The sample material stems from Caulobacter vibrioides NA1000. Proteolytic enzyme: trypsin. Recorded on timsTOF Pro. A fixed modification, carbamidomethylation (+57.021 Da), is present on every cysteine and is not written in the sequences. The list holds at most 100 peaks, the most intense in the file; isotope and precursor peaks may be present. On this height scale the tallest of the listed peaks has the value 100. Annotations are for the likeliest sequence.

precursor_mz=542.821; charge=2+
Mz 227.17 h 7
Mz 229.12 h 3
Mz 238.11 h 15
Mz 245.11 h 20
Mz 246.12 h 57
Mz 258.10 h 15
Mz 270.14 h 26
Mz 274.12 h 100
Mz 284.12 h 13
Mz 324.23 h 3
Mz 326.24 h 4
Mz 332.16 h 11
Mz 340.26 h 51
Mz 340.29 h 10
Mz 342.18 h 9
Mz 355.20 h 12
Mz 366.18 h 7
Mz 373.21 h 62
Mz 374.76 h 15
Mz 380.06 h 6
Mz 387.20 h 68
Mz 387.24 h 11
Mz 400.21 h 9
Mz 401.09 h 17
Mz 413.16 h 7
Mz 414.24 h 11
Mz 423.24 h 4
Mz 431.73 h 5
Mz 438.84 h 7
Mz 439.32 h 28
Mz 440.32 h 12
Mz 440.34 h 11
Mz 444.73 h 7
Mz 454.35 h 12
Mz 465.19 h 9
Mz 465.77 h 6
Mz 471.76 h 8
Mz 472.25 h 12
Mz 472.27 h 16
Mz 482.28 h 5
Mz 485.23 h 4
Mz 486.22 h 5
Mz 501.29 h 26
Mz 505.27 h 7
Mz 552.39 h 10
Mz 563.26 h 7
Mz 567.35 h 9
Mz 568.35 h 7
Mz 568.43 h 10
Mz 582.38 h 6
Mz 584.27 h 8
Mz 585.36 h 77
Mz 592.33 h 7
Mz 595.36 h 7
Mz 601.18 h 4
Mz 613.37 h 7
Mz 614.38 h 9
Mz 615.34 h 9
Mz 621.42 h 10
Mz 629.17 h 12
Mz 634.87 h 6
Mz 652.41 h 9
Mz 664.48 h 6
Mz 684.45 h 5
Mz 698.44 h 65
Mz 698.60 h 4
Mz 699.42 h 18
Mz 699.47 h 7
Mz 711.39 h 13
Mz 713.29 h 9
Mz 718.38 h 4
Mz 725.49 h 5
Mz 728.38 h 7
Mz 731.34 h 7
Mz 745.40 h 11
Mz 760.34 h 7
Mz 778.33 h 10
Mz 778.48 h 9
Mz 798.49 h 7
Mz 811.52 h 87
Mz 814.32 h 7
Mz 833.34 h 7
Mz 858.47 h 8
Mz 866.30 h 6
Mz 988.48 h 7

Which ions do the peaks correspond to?
373.21 → y3
472.27 → y4
585.36 → y5
698.44 → y6
811.52 → y7
274.12 → b2
387.20 → b3
613.37 → b5
355.20 → y3-H2O
567.35 → y5-H2O
482.28 → b4-H2O
595.36 → b5-H2O
246.12 → a2
227.17 → LL internal
439.32 → LLLV internal
440.32 → LLLV internal 13C
568.35 → y5-H2O 13C

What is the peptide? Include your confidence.
  SWLLLVKPE [very high]

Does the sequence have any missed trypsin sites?
None.

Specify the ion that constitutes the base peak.
The identity of the m/z 274.12 peak is b2: the first 2 residues (SW), charge 1+.

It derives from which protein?
Peptidase, M16 family (CCNA_02721, A0A0H3CCX1), residues 962 to 970.